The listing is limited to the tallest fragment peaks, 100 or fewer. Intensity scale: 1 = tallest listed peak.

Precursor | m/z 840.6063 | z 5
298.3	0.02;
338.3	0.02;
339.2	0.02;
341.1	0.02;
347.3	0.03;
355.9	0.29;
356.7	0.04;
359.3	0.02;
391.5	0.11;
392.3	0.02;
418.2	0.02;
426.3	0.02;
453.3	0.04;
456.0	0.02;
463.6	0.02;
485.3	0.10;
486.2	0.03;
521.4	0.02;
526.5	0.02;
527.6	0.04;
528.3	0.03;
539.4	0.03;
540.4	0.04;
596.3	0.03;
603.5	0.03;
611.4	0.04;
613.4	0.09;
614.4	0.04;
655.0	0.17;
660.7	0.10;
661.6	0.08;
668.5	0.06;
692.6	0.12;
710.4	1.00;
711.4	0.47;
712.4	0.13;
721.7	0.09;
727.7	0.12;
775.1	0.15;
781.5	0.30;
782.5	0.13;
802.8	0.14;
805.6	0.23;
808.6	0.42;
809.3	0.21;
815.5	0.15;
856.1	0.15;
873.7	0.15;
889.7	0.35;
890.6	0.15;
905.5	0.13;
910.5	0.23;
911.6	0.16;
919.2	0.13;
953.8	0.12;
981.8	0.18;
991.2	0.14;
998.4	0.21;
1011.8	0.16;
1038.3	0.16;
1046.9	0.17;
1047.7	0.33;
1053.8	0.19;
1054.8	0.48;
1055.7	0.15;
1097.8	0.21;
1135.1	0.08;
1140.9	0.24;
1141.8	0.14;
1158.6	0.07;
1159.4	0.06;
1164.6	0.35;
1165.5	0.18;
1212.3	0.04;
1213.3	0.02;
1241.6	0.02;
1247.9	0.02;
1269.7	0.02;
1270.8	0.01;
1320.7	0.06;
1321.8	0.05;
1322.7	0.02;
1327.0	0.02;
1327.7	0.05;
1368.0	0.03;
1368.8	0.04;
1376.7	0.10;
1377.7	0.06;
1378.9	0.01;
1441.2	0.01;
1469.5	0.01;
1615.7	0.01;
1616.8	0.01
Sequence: NPFNKPNIETGENHN[Deamidated]GQSISNENDVKPISIEAPQFYR
Confidence in the match: 0.25
Runners-up: NPFN[Deamidated]KPNIETGENHNGQSISNENDVKPISIEAPQFYR, 0.20; NPFNKPN[Deamidated]IETGENHNGQSISNENDVKPISIEAPQFYR, 0.20; N[Deamidated]PFNKPNIETGENHNGQSISNENDVKPISIEAPQFYR, 0.05
Positional isomers that this scan does not fully resolve.
Fragment ions, taking the likeliest candidate: 710.4: y5, 711.4: y5 iso1, 808.6: b22 3+, 781.5: y6, 355.9: y5 2+, 910.5: y7, 981.8: b18-H2O 2+, 1046.9: b19 2+, 911.6: y7 iso1, 1038.3: b19-H2O 2+, 782.5: y6 iso1, 953.8: y25 3+ or y16 2+, 727.7: b20 3+, 391.5: y6 2+, 660.7: b18 3+ or y11 2+, 485.3: y3, 613.4: y4, 1320.7: y11, 1321.8: y11 iso1, 614.4: y4 iso1, 1212.3: b22 2+, 596.3: y4-NH3, 486.2: y3 iso1, 1327.0: b24 2+, 341.1: b3-H2O, 338.3: y2, 359.3: b3

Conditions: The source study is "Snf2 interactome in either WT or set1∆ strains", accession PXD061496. Sample organism: Saccharomyces cerevisiae. Sample conditions: material: Snf2-GFP affinity purification; extract: GFP nanobody pull-down, in-gel trypsin digest. The protease used was trypsin. Spectra from Orbitrap Fusion. MS2 resolution: low (0.5 m/z tolerance).